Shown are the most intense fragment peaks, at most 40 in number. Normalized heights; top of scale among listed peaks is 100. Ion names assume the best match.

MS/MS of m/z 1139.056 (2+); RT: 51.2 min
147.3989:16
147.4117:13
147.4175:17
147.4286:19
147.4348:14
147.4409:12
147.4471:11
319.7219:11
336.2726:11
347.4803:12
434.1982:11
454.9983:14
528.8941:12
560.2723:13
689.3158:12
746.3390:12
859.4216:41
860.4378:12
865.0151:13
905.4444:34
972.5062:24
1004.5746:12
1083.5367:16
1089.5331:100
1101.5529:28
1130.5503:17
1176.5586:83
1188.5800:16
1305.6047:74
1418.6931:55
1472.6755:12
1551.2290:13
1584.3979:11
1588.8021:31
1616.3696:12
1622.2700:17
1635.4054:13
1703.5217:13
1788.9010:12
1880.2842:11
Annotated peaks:
| m/z | ion |
|---|---|
| 905.4444 | y8 |
| 1089.5331 | y10 +PS |
| 1176.5586 | y11 +S |
| 1305.6047 | y12 +E |
| 1418.6931 | y13 +L |
| 1588.8021 | y15 +GL |
| 560.2723 | b5 |
| 689.3158 | b6 +E |
| 746.3390 | b7 +G |
| 859.4216 | b8 +L |
| 972.5062 | b9 +L |
| 1101.5529 | b10 +E |
| 1188.5800 | b11 +S |
| 1083.5367 | b10-H2O |
| 1130.5503 | prec-NH3 2+ |
Possible sequences:
  VMESLEGLLESPSPGTSWTTR	90%
Mods: none | Matched intensity: 63% | Observed mass: 2276.097 Da

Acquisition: The sample: run type: standard. Fragmentation was done with HCD. Source: synthetic peptides.